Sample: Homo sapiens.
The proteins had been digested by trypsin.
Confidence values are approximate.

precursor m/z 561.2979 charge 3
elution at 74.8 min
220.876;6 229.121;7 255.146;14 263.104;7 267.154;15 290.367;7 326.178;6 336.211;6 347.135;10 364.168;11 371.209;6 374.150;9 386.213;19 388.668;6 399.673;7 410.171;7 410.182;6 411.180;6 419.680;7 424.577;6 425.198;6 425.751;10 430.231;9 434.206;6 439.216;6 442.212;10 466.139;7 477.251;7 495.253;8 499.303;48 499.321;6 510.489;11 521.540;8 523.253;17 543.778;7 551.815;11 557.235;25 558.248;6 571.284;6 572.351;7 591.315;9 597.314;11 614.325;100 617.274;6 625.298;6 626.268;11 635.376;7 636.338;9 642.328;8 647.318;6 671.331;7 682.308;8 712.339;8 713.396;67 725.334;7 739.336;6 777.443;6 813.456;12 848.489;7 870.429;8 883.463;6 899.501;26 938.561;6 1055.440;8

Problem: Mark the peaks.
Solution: 255.146: y2-NH3, 263.104: internal FD, 267.154: a2, 386.213: y3, 410.171: internal FFD, 442.212: b3, 499.303: y4, 523.253: internal FFDI, 557.235: b4, 614.325: y5, 713.396: y6, 870.429: b7, 899.501: y8

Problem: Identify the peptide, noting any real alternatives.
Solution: FFFDILSVVDLNPR [0.90]

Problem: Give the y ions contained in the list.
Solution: y3, y4, y5, y6 and y8.

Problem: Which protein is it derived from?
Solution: Exportin-T (XPOT, O43592), residues 124 to 137.

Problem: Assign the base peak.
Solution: m/z 614.325 represents y5, namely the last 5 residues (DLNPR), charge 1+.